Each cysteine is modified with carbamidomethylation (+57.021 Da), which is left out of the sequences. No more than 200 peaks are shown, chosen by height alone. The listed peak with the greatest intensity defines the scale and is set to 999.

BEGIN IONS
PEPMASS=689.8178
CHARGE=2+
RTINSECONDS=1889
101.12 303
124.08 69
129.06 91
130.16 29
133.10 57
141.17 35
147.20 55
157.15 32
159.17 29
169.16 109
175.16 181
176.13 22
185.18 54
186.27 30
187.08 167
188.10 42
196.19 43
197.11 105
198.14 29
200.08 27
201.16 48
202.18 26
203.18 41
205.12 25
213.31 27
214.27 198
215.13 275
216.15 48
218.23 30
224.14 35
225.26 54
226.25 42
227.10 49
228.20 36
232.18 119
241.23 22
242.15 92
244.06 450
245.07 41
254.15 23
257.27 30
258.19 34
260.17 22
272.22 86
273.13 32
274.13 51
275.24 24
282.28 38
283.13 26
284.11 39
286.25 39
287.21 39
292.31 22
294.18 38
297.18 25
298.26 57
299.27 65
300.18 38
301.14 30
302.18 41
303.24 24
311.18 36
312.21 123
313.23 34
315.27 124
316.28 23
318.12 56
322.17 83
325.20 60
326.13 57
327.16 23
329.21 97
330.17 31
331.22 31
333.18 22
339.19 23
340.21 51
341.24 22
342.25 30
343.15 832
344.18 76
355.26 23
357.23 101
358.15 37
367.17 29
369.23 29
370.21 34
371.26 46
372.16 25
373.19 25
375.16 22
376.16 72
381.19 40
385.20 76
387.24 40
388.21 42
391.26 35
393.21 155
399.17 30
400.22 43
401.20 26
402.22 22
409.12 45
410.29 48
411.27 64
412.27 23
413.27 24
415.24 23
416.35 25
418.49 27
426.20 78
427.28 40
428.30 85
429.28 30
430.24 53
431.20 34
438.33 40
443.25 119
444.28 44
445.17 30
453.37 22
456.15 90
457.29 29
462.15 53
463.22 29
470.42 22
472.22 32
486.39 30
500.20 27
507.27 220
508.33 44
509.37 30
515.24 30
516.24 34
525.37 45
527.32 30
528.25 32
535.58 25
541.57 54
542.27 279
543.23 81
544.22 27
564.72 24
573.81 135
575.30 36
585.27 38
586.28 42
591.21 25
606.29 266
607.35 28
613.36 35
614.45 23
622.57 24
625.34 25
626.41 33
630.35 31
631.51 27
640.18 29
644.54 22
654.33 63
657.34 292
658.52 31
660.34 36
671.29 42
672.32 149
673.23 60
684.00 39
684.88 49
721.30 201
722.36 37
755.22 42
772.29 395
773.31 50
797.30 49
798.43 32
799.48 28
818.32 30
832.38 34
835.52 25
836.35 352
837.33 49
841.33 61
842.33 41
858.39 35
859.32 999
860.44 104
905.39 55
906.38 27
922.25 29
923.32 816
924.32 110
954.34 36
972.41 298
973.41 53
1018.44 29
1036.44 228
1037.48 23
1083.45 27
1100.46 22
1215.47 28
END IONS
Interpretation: VDQLSN[Deamidated]DVNAM[Oxidation]R
Confidence: 90%
Monoisotopic mass: 1377.6194 Da
Bond coverage: 10 of 11
Ion assignments:
| m/z | ion |
|---|---|
| 175.16 | y1 |
| 187.08 | a2 |
| 197.11 | b2-H2O |
| 215.13 | b2 |
| 315.27 | a3 |
| 322.17 | y2 |
| 343.15 | b3 |
| 393.21 | y3 |
| 428.30 | a4 |
| 456.15 | b4 |
| 457.29 | b4 iso1 |
| 507.27 | y4 |
| 508.33 | y4 iso1 |
| 515.24 | a5 |
| 543.23 | b5 |
| 544.22 | b5 iso1 |
| 573.81 | y10-H2O++ |
| 606.29 | y5 |
| 607.35 | y5 iso1 |
| 721.30 | y6 |
| 722.36 | y6 iso1 |
| 818.32 | y7-H2O |
| 836.35 | y7 |
| 837.33 | y7 iso1 |
| 905.39 | y8-H2O |
| 923.32 | y8 |
| 924.32 | y8 iso1 |
| 1018.44 | y9-H2O |
| 1036.44 | y9 |
| 1037.48 | y9 iso1 |

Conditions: Organism: Salmonella phage SPN3US. The sample: material: cells; medium: M9CA medium with glucose. Digestion enzyme: trypsin. The mass spectrometer used for acquisition was Orbitrap Fusion Lumos. Fragment masses are of low resolution, good to about 0.5 m/z.